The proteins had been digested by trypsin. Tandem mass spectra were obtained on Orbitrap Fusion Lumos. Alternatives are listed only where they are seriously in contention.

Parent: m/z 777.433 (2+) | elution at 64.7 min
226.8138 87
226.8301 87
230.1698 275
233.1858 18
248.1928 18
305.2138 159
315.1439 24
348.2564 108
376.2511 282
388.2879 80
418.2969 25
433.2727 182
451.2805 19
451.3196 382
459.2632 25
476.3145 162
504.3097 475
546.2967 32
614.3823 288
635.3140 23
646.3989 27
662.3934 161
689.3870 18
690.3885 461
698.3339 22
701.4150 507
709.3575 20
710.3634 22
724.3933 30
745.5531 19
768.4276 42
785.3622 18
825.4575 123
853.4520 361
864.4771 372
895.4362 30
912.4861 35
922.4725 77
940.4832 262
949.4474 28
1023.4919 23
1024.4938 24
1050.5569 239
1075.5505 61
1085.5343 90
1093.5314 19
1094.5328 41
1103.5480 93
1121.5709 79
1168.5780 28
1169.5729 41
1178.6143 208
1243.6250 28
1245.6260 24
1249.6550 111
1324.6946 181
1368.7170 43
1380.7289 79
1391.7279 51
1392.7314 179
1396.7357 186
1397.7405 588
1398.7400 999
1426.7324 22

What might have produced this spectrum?
#1 [TMTpro]-AGAWYSYK[TMTpro]	confident, 99%

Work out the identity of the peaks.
{"intact tag": 305.2138, "GAW internal": 315.1439, "a1": 348.2564, "b1": 376.2511, "b2": 433.2727, "y1": 451.3196, "a3": 476.3145, "b3": 504.3097, "y2": 614.3823, "a4": 662.3934, "b4": 690.3885, "y3": 701.4150, "precursor-H2O²⁺": 768.4276, "a5": 825.4575, "b5": 853.4520, "y4": 864.4771, "a6": 912.4861, "b6-H2O": 922.4725, "b6": 940.4832, "y5": 1050.5569, "a7": 1075.5505, "b7-H2O": 1085.5343, "b7": 1103.5480, "y7": 1178.6143}

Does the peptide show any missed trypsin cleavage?
No site was missed.

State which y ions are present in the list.
y1, y2, y3, y4, y5 and y7.